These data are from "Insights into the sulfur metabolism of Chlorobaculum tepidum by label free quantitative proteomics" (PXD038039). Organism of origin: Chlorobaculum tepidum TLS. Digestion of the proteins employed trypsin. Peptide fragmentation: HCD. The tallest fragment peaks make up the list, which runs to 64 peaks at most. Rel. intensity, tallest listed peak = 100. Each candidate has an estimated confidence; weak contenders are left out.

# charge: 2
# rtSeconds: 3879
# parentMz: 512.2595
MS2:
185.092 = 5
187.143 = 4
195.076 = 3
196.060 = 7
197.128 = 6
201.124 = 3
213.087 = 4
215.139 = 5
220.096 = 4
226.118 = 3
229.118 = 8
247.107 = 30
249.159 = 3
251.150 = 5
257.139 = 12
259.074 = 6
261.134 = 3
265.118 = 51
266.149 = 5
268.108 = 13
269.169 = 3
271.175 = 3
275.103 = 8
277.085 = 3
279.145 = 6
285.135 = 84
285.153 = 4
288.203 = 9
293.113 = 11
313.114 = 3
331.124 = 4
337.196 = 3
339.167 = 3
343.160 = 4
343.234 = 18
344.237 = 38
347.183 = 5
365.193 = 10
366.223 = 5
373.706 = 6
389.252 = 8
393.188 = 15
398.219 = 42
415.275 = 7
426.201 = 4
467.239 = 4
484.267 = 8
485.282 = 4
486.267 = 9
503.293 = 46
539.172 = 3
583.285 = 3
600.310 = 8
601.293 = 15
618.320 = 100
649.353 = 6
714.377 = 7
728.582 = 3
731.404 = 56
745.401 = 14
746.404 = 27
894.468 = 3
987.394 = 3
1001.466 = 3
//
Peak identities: 187.143 TI-CO internal | 197.128 TI-H2O internal | 201.124 ID-CO internal | 215.139 TI internal | 229.118 ID internal | 265.118 a2+ | 271.175 y2-NH3+ | 275.103 b2-H2O+ | 288.203 y2+ | 293.113 b2+ | 313.114 DNT-H2O internal | 331.124 DNT internal | 343.160 IDN internal | 389.252 y3+ | 485.282 y4-H2O+ | 486.267 y4-NH3+ | 503.293 y4+ | 600.310 y5-H2O+ | 601.293 y5-NH3+ | 618.320 y5+ | 714.377 y6-NH3+ | 731.404 y6+ | 894.468 y7+
Best hit: EYIDNTIR
Conf.: confident
PTMs: none
Error: +1.1 ppm
Cleavages seen: 6 of 7
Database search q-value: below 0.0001
Protein's organism: Chlorobaculum tepidum
Neutral mass: 1022.504 Da
Order taken from the database: I7-R8